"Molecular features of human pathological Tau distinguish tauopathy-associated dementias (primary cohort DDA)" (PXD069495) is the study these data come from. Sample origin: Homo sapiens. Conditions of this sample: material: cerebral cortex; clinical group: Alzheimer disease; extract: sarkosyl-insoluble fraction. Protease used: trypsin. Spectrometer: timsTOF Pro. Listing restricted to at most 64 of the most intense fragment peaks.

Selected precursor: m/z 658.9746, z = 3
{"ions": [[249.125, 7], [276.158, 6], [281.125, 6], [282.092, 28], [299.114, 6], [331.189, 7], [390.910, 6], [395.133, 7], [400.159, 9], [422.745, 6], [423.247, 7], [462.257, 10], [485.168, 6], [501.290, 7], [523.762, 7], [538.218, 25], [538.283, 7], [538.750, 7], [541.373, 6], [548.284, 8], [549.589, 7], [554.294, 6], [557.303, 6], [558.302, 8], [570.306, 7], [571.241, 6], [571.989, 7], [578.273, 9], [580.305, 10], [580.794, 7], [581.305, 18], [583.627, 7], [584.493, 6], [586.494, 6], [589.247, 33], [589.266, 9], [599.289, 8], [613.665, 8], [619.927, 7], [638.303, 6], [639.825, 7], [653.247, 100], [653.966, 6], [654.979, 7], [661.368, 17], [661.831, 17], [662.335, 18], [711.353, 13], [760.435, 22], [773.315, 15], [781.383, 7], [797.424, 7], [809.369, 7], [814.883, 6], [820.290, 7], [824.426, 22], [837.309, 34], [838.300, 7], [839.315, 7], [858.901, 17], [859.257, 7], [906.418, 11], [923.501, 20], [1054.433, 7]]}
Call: [Delta:H(2)C(2)]-YPIEHGVVTNWDDM[Oxidation]EK
Est. probability: 30%
Alternatives: another sequence or form (prob. 70%)
Peaks accounted for:
- y2, 276.158
- y4, 538.218
- y5, 653.247
- y6, 839.315
- y8, 1054.433
- b11(2+), 661.831
- y5-CH4SO, 589.247
- b11(2+) iso1, 662.335